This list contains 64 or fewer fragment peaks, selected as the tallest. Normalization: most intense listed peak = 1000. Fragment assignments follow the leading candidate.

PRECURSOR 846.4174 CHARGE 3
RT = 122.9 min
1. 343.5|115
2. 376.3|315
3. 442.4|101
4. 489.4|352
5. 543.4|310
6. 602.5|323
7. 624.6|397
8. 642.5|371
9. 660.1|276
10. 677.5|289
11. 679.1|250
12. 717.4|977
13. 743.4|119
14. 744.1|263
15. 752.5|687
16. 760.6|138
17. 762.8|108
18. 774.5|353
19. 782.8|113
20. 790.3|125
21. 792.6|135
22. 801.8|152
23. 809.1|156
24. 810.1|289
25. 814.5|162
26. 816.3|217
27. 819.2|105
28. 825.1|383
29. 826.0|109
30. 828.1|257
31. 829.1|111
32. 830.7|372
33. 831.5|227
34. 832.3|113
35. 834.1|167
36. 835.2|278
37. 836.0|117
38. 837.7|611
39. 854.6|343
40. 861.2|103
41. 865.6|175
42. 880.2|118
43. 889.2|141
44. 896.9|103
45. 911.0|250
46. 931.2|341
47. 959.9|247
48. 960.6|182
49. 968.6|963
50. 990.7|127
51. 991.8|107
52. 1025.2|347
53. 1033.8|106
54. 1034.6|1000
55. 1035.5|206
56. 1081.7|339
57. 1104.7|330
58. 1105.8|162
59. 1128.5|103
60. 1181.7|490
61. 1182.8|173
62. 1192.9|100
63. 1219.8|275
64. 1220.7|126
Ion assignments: y1 at 376.3; y2 at 489.4; y3 at 602.5; y5 at 830.7; y6 at 990.7; y7 at 1104.7; y8 at 1219.8; y9^2 at 679.1; y10^2 at 752.5; y11^2 at 810.1; y13^2 at 931.2; b4 at 677.5; b5 at 790.3; b7 at 1034.6; b8 at 1181.7; b9^2 at 660.1; b11^2 at 774.5; b12^2 at 854.6; b13^2 at 911.0; b14^2 at 968.6; b15^2 at 1025.2; b16^2 at 1081.7; y4 or b10^2 at 717.4; y5 isotope at 831.5; b7 isotope at 1035.5; y7 isotope at 1105.8; b8 isotope at 1182.8; y8 isotope at 1220.7
Peptide: (tmt)-MNSDLEDFHDNC(cam)IDLLK(tmt) (0.99)
Calculated monoisotopic mass: 2536.2344 Da; Mass error: -1.6 ppm; Explained intensity: 61%; Cleavages seen: 13 of 16; From protein: Coiled-coil domain-containing protein 141 (Ccdc141, E9Q8Q6); Position in protein: 1126-1142; Species: Mus musculus

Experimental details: Material from Mus musculus was analysed. Conditions of this sample: strain: Diversity Outbred; material: heart; mixed in run: 10 mice of ages 6, 12 and 18 months, both sexes. The protein sample was treated with trypsin for digestion. Setup: Orbitrap Fusion, CID. MS2 resolution: low (0.5 m/z tolerance).